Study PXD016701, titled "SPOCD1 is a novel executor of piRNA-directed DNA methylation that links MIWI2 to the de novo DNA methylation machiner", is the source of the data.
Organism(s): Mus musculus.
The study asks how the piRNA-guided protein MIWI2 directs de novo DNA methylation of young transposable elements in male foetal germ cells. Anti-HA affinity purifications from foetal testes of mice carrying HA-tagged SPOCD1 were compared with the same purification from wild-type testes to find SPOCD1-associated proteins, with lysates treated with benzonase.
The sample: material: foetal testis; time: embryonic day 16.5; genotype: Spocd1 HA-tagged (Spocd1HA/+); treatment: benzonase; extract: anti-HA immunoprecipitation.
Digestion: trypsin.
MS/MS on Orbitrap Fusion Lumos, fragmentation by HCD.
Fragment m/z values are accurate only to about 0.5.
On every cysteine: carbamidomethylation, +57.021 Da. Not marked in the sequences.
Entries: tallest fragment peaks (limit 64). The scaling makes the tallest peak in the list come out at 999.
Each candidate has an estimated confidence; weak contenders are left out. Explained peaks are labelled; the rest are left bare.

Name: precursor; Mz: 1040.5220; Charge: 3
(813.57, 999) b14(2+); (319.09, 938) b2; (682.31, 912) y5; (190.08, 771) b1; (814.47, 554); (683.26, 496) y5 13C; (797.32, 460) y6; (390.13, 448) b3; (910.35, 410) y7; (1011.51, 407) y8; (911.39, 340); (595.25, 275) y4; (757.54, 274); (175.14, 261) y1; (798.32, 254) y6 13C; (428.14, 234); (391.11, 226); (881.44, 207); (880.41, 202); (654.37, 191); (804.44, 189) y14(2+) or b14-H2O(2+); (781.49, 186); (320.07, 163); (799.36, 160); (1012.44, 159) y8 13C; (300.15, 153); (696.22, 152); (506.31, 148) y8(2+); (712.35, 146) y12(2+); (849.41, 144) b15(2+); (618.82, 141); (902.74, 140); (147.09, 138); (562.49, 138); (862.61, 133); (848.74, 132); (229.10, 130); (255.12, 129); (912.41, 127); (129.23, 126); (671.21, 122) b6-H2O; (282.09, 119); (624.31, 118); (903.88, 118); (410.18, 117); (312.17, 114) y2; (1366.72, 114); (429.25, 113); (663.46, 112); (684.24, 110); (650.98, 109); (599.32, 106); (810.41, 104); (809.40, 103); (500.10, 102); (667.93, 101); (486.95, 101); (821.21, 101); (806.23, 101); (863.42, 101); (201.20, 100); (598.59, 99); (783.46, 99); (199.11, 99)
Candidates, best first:
* [Acetyl]-M[Oxidation]EAPTTQPVKQENLAVEALTLDSPWHR [confident, 99%]
PTMs: acetylation on the N-terminus and oxidation on M1
Molecular formula: C136H215N37O45S
Taxon: Mus musculus